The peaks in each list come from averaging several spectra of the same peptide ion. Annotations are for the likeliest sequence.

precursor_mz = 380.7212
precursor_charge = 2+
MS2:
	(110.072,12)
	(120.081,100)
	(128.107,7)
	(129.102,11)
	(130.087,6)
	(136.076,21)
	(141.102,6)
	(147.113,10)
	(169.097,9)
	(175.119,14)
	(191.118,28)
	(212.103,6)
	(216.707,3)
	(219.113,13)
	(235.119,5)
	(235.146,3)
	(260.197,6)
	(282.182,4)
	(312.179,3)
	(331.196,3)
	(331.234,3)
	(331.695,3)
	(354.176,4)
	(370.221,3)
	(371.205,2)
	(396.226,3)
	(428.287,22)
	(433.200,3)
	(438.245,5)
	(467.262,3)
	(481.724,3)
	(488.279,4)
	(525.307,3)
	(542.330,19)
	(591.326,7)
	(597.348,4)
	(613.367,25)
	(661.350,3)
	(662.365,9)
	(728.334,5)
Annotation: 147.113 -> y1 +K; 260.197 -> y2 +L; 331.234 -> y3 +A; 428.287 -> y4 +P; 542.330 -> y5 +N; 613.367 -> y6 +A; 219.113 -> b2 +FA; 129.102 -> y1-H2O; 130.087 -> y1-NH3; 525.307 -> y5-NH3; 191.118 -> a2; 141.102 -> PA-CO internal; 169.097 -> PA internal; 212.103 -> NP internal; 282.182 -> PAL internal; 354.176 -> ANPA internal; 396.226 -> NPAL internal; 120.081 -> imm. F
Sequence: FANPALK
Estimated probability: 99%
Modifications: none
Molecular formula: C36H57N9O9
Calculated monoisotopic mass: 759.4279 Da
Protein match: Uncharacterized oxidoreductase YeiQ (yeiQ, P33029)
Location: 357-363
Stretches of unproven order: none

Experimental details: Taxon: Escherichia coli. MS2 fragmentation method: HCD.